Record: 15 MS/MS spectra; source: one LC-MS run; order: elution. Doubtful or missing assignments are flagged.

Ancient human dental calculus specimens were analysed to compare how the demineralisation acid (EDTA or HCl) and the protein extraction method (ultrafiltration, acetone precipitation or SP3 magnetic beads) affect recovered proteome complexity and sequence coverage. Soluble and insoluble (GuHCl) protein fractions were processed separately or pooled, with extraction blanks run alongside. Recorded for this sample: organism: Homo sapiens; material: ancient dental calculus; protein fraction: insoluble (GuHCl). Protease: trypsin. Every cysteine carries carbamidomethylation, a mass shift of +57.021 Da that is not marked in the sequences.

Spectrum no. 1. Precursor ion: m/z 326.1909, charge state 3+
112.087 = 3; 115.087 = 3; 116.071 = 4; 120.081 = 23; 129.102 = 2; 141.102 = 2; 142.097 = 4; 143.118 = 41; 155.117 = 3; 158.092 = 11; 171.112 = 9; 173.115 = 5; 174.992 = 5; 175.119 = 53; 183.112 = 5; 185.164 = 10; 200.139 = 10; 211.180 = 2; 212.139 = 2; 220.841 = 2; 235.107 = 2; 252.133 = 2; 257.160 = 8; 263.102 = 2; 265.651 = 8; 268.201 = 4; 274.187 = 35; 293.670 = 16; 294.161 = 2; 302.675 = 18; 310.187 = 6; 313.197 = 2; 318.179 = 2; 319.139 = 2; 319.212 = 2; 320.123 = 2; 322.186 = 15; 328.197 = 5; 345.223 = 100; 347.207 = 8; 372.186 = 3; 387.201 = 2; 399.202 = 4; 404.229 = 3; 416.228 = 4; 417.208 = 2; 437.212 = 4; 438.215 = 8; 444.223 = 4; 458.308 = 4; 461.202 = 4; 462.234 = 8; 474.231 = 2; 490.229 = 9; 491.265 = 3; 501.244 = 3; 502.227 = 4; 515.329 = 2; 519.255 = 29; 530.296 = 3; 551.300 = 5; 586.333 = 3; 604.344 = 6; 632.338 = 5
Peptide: GK(me)FDGLAVR
Match confidence: 85%
Next best: other - 15%
Identified fragments: 175.119 [y1 +R] | 274.187 [y2 +V] | 345.223 [y3 +A] | 173.115 [y3 2+] | 458.308 [y4 +L] | 515.329 [y5 +G] | 200.139 [b2 +GK(me)] | 347.207 [b3 +F] | 462.234 [b4 +D] | 519.255 [b5 +G] | 632.338 [b6 +L] | 158.092 [y1-NH3] | 257.160 [y2-NH3] | 328.197 [y3-NH3] | 183.112 [b2-NH3] | 444.223 [b4-H2O] | 501.244 [b5-H2O] | 502.227 [b5-NH3] | 319.212 [a3] | 604.344 [a6] | 143.118 [internal GL-CO] | 171.112 [internal GL] | 235.107 [internal FD-CO] | 263.102 [internal FD] | 320.123 [internal FDG] | 112.087 [Imm-R-NH3] | 120.081 [Imm-F]

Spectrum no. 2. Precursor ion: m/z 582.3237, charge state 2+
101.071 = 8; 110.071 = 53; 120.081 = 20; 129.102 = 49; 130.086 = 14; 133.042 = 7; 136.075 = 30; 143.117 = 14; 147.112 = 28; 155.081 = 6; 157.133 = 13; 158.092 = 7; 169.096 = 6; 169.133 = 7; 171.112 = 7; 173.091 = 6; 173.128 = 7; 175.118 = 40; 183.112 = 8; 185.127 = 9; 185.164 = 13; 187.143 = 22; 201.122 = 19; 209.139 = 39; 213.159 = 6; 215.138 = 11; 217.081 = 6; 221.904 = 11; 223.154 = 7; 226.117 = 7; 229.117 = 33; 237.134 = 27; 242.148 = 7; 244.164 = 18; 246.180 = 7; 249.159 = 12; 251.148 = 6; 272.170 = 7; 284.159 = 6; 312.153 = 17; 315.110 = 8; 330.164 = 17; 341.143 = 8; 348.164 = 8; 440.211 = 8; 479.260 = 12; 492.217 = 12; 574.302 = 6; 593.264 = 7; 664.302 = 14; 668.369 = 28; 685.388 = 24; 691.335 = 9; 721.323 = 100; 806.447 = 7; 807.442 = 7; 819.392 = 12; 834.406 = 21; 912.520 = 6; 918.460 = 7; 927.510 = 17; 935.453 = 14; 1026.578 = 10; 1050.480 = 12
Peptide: HVELPDQVVK
Match confidence: 98%
Identified fragments: 147.112 [y1 +K] | 246.180 [y2 +V] | 685.388 [y6] | 927.510 [y8 +EL] | 1026.578 [y9 +V] | 237.134 [b2 +HV] | 479.260 [b4 +EL] | 691.335 [b6 +PD] | 819.392 [b7 +Q] | 918.460 [b8 +V] | 129.102 [y1-H2O] | 130.086 [y1-NH3] | 348.164 [b3-H2O] | 209.139 [a2] | 341.143 [internal PDQ] | 440.211 [internal PDQV] | 101.071 [Imm-Q] | 110.071 [Imm-H]

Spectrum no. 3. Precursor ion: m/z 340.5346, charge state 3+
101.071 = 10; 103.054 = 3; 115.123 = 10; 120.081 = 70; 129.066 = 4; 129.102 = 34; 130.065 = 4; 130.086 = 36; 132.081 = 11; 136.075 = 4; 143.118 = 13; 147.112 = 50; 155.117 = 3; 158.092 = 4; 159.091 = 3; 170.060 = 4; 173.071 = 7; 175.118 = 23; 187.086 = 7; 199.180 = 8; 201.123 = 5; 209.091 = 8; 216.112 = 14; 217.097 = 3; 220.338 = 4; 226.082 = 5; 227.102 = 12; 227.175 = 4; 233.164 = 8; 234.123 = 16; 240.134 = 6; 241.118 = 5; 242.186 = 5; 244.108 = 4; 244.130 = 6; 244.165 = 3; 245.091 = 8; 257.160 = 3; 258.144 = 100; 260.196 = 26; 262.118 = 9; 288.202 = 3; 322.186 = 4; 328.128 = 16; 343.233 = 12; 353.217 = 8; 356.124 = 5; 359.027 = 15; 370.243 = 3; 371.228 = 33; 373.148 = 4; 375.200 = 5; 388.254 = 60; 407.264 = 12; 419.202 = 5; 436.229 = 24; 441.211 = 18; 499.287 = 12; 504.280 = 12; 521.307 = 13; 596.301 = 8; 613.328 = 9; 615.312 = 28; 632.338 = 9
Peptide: no peptide assigned

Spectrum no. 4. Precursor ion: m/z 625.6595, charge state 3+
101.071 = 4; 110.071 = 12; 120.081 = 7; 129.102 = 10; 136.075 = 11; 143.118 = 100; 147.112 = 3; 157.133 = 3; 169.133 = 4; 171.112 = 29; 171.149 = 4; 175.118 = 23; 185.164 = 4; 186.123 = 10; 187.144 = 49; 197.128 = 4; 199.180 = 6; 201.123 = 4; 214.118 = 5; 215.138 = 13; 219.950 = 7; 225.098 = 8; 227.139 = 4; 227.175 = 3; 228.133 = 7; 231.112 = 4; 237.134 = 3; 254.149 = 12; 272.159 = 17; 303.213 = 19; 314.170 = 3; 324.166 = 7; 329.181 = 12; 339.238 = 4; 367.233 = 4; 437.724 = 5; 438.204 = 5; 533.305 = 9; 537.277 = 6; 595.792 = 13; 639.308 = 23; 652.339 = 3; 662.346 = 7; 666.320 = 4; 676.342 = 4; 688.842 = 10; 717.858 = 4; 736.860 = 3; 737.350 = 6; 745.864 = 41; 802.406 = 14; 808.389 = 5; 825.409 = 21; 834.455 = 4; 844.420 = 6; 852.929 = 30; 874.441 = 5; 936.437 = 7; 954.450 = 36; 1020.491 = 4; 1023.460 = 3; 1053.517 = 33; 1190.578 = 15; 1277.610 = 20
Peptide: GITINVSHVEYQ(deam)TEKR
Match confidence: 99%
Identified fragments: 175.118 [y1 +R] | 303.213 [y2 +K] | 533.305 [y4 +TE] | 662.346 [y5 +Q(deam)] | 825.409 [y6 +Y] | 954.450 [y7 +E] | 1053.517 [y8 +V] | 1190.578 [y9 +H] | 595.792 [y9 2+] | 1277.610 [y10 +S] | 639.308 [y10 2+] | 688.842 [y11 2+ +V] | 745.864 [y12 2+ +N] | 802.406 [y13 2+ +I] | 852.929 [y14 2+ +T] | 171.112 [b2 +GI] | 272.159 [b3 +T] | 808.389 [y6-NH3] | 936.437 [y7-H2O] | 736.860 [y12-H2O 2+] | 737.350 [y12-NH3 2+] | 844.420 [y14-NH3 2+] | 254.149 [b3-H2O] | 367.233 [b4-H2O] | 143.118 [a2] | 186.123 [internal NV-CO] | 187.144 [internal IT-CO] | 197.128 [internal IT-H2O] | 214.118 [internal NV] | 215.138 [internal IT] | 225.098 [internal SH] | 228.133 [internal IN] | 237.134 [internal HV] | 324.166 [internal VSH] | 329.181 [internal TIN] | 110.071 [Imm-H] | 136.075 [Imm-Y]

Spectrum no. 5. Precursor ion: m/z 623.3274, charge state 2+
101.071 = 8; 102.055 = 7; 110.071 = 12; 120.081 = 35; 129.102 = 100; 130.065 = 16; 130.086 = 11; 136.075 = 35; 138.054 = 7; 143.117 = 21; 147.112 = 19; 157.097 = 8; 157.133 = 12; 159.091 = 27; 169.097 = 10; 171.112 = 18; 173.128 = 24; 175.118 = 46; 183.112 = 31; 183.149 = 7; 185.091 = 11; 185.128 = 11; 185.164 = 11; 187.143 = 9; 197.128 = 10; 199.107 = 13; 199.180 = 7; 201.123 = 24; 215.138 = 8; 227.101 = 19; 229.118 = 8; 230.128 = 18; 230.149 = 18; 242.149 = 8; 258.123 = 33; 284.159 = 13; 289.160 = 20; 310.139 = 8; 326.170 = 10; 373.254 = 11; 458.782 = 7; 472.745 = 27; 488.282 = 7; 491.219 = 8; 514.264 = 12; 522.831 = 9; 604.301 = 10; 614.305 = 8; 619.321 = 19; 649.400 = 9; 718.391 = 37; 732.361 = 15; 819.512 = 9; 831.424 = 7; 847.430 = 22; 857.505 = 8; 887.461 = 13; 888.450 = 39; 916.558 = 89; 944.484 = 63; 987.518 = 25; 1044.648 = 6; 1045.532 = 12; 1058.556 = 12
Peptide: WAVGVQLSDNR with an M+1 precursor
Match confidence: 99%
Identified fragments: 175.118 [y1 +R] | 289.160 [y2 +N] | 491.219 [y4 +SD] | 604.301 [y5 +L] | 732.361 [y6 +Q] | 831.424 [y7 +V] | 888.450 [y8 +G] | 987.518 [y9 +V] | 1058.556 [y10 +A] | 258.123 [b2 +WA] | 230.128 [a2] | 614.305 [p-NH3 2+] | 101.071 [Imm-Q] | 159.091 [Imm-W]
Probable second peptide in the scan: VTTPEVMDVVR, charge 2, m/z 623.33; its peaks: 201.123 [b2] | 373.254 [y3] | 488.282 [y4] | 619.321 [y5] | 718.391 [y6] | 847.430 [y7] | 944.484 [y8] | 1045.532 [y9]

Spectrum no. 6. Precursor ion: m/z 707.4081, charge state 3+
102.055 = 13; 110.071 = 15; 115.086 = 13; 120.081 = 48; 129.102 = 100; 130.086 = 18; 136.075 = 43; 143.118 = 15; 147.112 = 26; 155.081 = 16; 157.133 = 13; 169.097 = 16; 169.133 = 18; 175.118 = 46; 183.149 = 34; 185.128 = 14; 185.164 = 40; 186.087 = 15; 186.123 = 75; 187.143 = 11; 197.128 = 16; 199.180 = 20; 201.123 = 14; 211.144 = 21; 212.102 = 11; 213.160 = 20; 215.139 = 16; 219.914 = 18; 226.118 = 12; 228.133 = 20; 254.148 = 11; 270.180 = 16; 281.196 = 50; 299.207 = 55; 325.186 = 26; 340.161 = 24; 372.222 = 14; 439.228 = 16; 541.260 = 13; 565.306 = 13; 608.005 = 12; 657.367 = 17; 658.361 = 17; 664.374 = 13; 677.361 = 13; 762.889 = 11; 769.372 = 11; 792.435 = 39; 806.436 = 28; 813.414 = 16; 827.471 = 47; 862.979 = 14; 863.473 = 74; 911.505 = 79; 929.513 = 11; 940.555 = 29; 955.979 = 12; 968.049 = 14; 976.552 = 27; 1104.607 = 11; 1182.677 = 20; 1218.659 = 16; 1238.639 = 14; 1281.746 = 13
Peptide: GKLPINSEVEILGIRD(me)PQK
Match confidence: 55%
Next best: GKLPINSEVEILGIR(me)DPQK - 35%
Identified fragments for the leading candidate: 147.112 [y1 +K] | 372.222 [y3 +PQ] | 657.367 [y5 +RD(me)] | 827.471 [y7 +GI] | 940.555 [y8 +L] | 1182.677 [y10 +EI] | 1281.746 [y11 +V] | 806.436 [y14 2+ +NSE] | 862.979 [y15 2+ +I] | 911.505 [y16 2+ +P] | 608.005 [y16 3+] | 968.049 [y17 2+ +L] | 186.123 [b2 +GK] | 299.207 [b3 +L] | 129.102 [y1-H2O] | 130.086 [y1-NH3] | 169.097 [b2-NH3] | 281.196 [b3-H2O] | 325.186 [internal PIN] | 541.260 [internal PINSE] | 102.055 [Imm-E]

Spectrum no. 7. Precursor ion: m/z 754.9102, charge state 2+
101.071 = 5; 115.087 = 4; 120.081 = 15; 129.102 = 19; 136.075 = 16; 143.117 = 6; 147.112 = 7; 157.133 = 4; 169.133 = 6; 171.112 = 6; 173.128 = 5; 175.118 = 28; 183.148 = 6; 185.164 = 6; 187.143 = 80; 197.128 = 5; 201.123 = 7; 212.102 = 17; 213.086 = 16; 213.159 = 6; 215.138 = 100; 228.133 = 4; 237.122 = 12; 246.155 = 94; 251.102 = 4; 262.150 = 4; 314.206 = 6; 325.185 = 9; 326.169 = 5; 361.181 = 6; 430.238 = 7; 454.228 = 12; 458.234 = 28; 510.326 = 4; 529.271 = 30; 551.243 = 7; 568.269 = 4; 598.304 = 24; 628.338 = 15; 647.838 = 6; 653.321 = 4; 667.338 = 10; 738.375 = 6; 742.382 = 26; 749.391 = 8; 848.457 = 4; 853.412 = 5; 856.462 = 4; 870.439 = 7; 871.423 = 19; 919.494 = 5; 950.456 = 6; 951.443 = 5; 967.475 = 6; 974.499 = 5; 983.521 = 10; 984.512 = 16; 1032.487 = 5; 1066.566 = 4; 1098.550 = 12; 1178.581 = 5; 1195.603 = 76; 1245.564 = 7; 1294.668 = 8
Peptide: TIVPNLQ(deam)NVAPDAR
Match confidence: 80%
Next best: TIVPN(deam)LQNVAPDAR - 15%
Identified fragments for the leading candidate: 175.118 [y1 +R] | 246.155 [y2 +A] | 361.181 [y3 +D] | 458.234 [y4 +P] | 529.271 [y5 +A] | 628.338 [y6 +V] | 742.382 [y7 +N] | 871.423 [y8 +Q(deam)] | 984.512 [y9 +L] | 1098.550 [y10 +N] | 1195.603 [y11 +P] | 598.304 [y11 2+] | 1294.668 [y12 +V] | 647.838 [y12 2+] | 215.138 [b2 +TI] | 314.206 [b3 +V] | 853.412 [y8-H2O] | 967.475 [y9-NH3] | 1178.581 [y11-NH3] | 197.128 [b2-H2O] | 187.143 [a2] | 143.117 [internal VA-CO] | 171.112 [internal VA] | 185.164 [internal IV-CO] | 212.102 [internal PN] | 213.086 [internal PD] | 213.159 [internal IV] | 228.133 [internal NL] | 325.185 [internal PNL] | 454.228 [internal PNLQ(deam)] | 568.269 [internal PNLQ(deam)N] | 667.338 [internal PNLQ(deam)NV]

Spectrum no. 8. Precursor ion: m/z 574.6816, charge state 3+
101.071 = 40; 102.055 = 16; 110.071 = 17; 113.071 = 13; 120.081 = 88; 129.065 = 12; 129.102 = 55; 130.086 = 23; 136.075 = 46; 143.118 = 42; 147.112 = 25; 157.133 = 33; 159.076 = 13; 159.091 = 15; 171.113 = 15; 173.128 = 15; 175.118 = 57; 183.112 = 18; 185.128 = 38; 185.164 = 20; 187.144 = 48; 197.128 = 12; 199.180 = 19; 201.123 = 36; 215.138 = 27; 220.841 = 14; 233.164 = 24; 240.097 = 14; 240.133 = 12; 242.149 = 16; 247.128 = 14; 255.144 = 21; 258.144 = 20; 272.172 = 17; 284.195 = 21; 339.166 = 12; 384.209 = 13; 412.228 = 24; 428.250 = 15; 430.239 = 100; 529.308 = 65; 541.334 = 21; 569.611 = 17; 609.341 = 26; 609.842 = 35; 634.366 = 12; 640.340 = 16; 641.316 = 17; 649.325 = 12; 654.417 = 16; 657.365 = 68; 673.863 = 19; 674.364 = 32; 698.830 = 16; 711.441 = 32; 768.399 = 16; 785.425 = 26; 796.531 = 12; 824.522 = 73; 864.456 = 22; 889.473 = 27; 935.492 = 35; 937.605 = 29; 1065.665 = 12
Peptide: IAVLK(me)DGLLQQVGTPR
Match confidence: 55%
Next best: IAVLKD(me)GLLQQVGTPR - 30%
Identified fragments for the leading candidate: 175.118 [y1 +R] | 272.172 [y2 +P] | 430.239 [y4 +GT] | 529.308 [y5 +V] | 657.365 [y6 +Q] | 785.425 [y7 +Q] | 185.128 [b2 +IA] | 284.195 [b3 +V] | 654.417 [b6 +LK(me)D] | 711.441 [b7 +G] | 824.522 [b8 +L] | 937.605 [b9 +L] | 1065.665 [b10 +Q] | 255.144 [y2-NH3] | 412.228 [y4-H2O] | 640.340 [y6-NH3] | 768.399 [y7-NH3] | 384.209 [y7-H2O 2+] | 157.133 [a2] | 796.531 [a8] | 240.133 [internal VGT-H2O] | 258.144 [internal VGT] | 428.250 [internal LK(me)DG] | 101.071 [Imm-Q]

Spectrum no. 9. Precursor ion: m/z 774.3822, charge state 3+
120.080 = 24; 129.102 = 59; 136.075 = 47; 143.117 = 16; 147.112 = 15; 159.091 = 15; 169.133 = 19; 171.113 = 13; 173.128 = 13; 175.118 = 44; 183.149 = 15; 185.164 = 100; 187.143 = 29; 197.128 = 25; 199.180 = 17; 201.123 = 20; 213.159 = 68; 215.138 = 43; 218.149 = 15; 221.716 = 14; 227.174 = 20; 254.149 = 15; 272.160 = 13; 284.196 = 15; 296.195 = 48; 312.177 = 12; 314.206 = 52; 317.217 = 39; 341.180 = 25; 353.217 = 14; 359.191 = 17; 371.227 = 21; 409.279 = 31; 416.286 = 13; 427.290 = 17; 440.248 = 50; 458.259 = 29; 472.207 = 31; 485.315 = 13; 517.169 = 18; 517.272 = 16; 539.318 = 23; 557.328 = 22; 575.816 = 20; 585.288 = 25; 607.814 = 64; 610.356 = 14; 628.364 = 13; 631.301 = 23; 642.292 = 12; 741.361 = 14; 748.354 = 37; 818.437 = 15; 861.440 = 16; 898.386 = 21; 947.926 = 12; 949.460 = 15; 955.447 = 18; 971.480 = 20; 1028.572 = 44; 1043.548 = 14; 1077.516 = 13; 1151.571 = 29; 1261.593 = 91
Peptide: VITLVN(deam)GM(ox)GGTPSSELYICHR
Match confidence: 90%
Identified fragments: 175.118 [y1 +R] | 312.177 [y2 +H] | 472.207 [y3 +C] | 585.288 [y4 +I] | 748.354 [y5 +Y] | 861.440 [y6 +L] | 1077.516 [y8 +SE] | 1261.593 [y10 +PS] | 631.301 [y10 2+] | 898.386 [y16 2+] | 947.926 [y17 2+ +V] | 213.159 [b2 +VI] | 314.206 [b3 +T] | 427.290 [b4 +L] | 296.195 [b3-H2O] | 409.279 [b4-H2O] | 185.164 [a2] | 187.143 [internal IT-CO] | 197.128 [internal IT-H2O] | 215.138 [internal IT] | 136.075 [Imm-Y]

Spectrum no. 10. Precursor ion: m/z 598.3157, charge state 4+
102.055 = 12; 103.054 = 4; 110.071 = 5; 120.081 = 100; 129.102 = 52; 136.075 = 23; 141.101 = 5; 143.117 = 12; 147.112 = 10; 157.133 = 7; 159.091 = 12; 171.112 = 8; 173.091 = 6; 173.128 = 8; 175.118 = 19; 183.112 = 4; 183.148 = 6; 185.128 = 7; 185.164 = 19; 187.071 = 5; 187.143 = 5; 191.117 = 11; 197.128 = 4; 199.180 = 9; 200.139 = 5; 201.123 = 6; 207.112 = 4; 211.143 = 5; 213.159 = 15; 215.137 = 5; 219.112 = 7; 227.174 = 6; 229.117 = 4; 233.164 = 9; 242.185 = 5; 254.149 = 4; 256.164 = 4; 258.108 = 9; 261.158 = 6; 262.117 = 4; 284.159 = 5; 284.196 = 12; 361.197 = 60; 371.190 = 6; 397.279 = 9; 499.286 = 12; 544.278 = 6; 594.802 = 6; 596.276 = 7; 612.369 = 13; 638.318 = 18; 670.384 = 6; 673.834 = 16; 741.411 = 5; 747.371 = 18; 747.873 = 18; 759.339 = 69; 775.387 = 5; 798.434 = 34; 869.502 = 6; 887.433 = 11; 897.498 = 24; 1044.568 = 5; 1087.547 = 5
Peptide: K(me)GELGIEGVFASTSLKPGEDWR
Match confidence: 65%
Next best: KGE(me)LGIEGVFASTSLKPGEDWR - 15%; other - 20%
Identified fragments for the leading candidate: 175.118 [y1 +R] | 361.197 [y2 +W] | 759.339 [y6] | 887.433 [y7 +K] | 1087.547 [y9 +SL] | 544.278 [y9 2+] | 594.802 [y10 2+ +T] | 638.318 [y11 2+ +S] | 673.834 [y12 2+ +A] | 747.371 [y13 2+ +F] | 200.139 [b2 +K(me)G] | 499.286 [b5 +ELG] | 612.369 [b6 +I] | 741.411 [b7 +E] | 798.434 [b8 +G] | 897.498 [b9 +V] | 1044.568 [b10 +F] | 183.112 [b2-NH3] | 869.502 [a9] | 143.117 [internal LG-CO] | 171.112 [internal LG] | 173.128 [internal SL-CO] | 187.071 [internal GE] | 191.117 [internal FA-CO] | 201.123 [internal SL] | 219.112 [internal FA] | 242.185 [internal LK] | 284.196 [internal LGI] | 102.055 [Imm-E] | 120.081 [Imm-F] | 159.091 [Imm-W] | 747.873 [y13 2+ iso1]

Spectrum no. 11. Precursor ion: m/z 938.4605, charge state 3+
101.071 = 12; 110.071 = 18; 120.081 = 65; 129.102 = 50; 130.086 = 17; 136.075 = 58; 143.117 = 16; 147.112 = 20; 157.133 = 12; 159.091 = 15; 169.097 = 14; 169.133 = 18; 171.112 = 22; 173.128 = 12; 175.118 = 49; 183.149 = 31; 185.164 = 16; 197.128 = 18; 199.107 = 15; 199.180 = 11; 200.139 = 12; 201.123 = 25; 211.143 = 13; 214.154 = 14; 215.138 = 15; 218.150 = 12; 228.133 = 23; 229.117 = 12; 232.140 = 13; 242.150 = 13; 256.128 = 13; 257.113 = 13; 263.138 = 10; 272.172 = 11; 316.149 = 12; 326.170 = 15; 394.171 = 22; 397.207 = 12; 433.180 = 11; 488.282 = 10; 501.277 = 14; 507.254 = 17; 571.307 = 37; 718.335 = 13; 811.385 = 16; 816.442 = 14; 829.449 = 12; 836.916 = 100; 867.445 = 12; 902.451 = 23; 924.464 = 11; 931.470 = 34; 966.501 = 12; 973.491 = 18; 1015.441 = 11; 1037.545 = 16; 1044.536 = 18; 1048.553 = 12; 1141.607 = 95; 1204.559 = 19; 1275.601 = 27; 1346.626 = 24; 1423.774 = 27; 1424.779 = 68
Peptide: GGLPTFQSHMWDGSAVPLDENLEIAK with an M+1 precursor
Match confidence: 90%
Identified fragments: 147.112 [y1 +K] | 218.150 [y2 +A] | 816.442 [y7] | 931.470 [y8 +D] | 1141.607 [y10 +PL] | 571.307 [y10 2+] | 228.133 [b3 +GGL] | 129.102 [y1-H2O] | 130.086 [y1-NH3] | 201.123 [y2-NH3] | 200.139 [a3] | 326.170 [internal PLD] | 101.071 [Imm-Q] | 110.071 [Imm-H] | 120.081 [Imm-F] | 159.091 [Imm-W]

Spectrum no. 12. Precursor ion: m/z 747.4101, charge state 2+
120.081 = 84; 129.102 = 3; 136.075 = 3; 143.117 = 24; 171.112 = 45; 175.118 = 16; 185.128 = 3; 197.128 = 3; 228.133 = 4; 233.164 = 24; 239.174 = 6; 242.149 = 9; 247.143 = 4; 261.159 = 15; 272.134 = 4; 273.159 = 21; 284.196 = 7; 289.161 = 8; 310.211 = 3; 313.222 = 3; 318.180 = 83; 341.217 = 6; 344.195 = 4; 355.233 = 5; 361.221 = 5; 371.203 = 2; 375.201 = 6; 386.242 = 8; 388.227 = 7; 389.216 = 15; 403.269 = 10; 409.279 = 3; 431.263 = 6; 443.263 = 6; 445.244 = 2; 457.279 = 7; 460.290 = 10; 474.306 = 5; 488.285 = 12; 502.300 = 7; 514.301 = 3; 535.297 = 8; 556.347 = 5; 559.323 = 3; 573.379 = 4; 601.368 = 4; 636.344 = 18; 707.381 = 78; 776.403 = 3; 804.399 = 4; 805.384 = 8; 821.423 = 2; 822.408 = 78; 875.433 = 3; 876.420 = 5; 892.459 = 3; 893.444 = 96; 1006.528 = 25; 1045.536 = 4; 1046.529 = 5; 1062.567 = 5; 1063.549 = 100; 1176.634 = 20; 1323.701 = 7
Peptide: not identified

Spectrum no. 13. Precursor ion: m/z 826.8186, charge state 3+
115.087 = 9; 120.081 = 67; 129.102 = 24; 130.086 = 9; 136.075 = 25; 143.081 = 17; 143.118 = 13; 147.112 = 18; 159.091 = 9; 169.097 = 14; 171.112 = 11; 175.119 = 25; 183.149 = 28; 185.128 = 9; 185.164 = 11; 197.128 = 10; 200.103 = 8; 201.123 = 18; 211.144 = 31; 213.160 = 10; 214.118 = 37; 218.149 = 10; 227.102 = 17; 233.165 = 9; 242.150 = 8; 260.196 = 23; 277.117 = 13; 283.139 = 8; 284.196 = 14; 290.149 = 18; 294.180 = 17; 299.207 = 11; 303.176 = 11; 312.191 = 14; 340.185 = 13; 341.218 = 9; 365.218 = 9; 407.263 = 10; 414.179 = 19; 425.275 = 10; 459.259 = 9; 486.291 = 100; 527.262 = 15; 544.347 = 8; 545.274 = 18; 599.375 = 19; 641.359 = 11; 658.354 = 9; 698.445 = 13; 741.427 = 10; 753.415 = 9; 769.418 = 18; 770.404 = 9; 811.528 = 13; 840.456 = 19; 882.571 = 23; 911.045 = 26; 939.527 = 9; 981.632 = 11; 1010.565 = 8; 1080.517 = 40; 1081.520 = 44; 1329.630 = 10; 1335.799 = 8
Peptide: AAALSMIPTK(me)TGAAQAVALVIPELK
Match confidence: 75%
Next best: other - 25%
Identified fragments: 147.112 [y1 +K] | 260.196 [y2 +L] | 486.291 [y4 +PE] | 599.375 [y5 +I] | 698.445 [y6 +V] | 811.528 [y7 +L] | 882.571 [y8 +A] | 981.632 [y9 +V] | 911.045 [y18 2+] | 143.081 [b2 +AA] | 214.118 [b3 +A] | 545.274 [b6 +LSM] | 658.354 [b7 +I] | 129.102 [y1-H2O] | 130.086 [y1-NH3] | 527.262 [b6-H2O] | 115.087 [a2] | 200.103 [internal GAA] | 242.150 [internal AVA] | 284.196 [internal VAL] | 294.180 [internal IPT-H2O] | 312.191 [internal IPT] | 340.185 [internal IPE] | 341.218 [internal PTK(me)]

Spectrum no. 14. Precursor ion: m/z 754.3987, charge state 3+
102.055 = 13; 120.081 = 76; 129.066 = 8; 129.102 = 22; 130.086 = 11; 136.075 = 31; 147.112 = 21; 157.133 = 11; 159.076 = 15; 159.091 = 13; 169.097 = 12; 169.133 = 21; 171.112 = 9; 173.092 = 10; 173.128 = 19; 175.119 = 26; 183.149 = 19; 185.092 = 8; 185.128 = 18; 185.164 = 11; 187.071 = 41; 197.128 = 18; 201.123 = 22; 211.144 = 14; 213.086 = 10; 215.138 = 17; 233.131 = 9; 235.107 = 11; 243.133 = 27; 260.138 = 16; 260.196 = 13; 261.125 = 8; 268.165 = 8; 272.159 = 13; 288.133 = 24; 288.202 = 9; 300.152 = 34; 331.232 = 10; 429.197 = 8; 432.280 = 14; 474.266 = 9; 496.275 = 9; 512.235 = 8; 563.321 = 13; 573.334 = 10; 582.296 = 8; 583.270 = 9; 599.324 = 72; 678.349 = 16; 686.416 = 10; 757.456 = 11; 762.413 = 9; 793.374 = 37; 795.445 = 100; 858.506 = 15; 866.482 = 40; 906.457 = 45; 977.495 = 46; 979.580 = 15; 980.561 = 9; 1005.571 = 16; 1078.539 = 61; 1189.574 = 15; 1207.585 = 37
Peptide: TWYTSPLLGDFIAPVPAQQR with an M+1 precursor
Match confidence: 90%
Identified fragments: 175.119 [y1 +R] | 599.324 [y5] | 795.445 [y7 +PV] | 866.482 [y8 +A] | 288.133 [b2 +TW] | 582.296 [y5-NH3] | 260.138 [a2] | 268.165 [internal APV] | 496.275 [internal PLLGD] | 120.081 [Imm-F] | 136.075 [Imm-Y] | 159.091 [Imm-W]

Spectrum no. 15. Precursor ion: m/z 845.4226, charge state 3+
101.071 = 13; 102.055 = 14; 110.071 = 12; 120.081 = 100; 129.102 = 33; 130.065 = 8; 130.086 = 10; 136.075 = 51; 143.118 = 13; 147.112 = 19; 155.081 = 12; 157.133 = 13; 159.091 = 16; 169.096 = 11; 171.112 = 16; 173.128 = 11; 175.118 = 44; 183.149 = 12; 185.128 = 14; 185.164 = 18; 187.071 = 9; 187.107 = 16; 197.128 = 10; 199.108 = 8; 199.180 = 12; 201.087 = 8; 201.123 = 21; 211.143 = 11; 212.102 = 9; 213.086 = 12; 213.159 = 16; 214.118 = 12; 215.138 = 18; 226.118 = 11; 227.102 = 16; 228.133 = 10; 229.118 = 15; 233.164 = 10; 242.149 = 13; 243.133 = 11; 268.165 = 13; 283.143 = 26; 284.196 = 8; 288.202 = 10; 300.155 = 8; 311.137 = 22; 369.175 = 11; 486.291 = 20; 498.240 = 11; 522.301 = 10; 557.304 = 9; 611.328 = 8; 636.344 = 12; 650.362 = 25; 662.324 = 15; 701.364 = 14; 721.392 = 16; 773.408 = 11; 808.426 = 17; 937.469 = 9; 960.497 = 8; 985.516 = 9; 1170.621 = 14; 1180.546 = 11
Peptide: YFVPGLLDGSVGFGGEESAGASFLR with an M+2 precursor
Match confidence: 90%
Identified fragments: 175.118 [y1 +R] | 288.202 [y2 +L] | 522.301 [y4 +SF] | 650.362 [y6 +GA] | 721.392 [y7 +A] | 808.426 [y8 +S] | 937.469 [y9 +E] | 1180.546 [y12 +GGE] | 311.137 [b2 +YF] | 283.143 [a2] | 268.165 [internal PGL] | 284.196 [internal GLL] | 102.055 [Imm-E] | 120.081 [Imm-F] | 136.075 [Imm-Y]